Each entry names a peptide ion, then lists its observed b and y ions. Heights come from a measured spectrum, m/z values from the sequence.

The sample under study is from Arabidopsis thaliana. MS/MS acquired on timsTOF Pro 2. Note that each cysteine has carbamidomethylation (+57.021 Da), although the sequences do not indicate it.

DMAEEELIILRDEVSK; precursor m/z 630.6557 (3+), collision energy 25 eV
247.075 27 b2
423.738 65 y7(2+)
447.154 22 b4
480.280 59 y8(2+)
657.885 37 y11(2+)
722.406 48 y12(2+)
786.928 61 y13(2+)
822.446 100 y14(2+)
1072.636 22 y9

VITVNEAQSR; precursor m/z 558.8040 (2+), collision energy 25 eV
213.160 21 b2
314.207 24 b3
390.210 13 y3
461.247 40 y4
527.319 24 b5
590.289 30 y5
656.361 3 b6
704.332 77 y6
727.398 17 b7
803.401 47 y7
904.448 100 y8
1017.532 19 y9

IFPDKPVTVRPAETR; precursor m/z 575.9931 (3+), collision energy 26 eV
276.167 30 y2
563.322 32 y10(2+)
573.299 33 y5
577.340 34 b10(2+)
627.370 34 y11(2+)
733.410 100 y13(2+)
806.944 39 y14(2+)
929.516 6 y8

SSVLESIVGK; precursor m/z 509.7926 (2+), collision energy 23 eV
303.203 63 y3
503.319 96 y5
632.361 100 y6
745.445 96 y7
844.514 9 y8

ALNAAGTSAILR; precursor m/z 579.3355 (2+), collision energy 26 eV
299.171 41 b3
370.208 27 b4
401.287 21 y3
441.246 63 b5
559.356 52 y5
599.315 16 b7
660.404 47 y6
717.425 38 y7
788.462 100 y8
859.500 37 y9
973.543 33 y10
983.552 19 b11

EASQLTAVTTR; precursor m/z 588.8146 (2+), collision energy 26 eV
377.214 39 y3
416.178 75 b4
476.283 23 y4
529.262 62 b5
547.320 43 y5
648.367 54 y6
761.452 100 y7
800.415 82 b8
889.510 41 y8
976.542 70 y9

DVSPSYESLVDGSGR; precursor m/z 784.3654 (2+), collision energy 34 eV
376.194 100 y4
491.221 80 y5
590.289 27 y6
703.373 87 y7
790.405 46 y8
865.357 73 b8
919.448 37 y9
1077.510 61 b10
1169.543 60 y11
1353.628 37 y13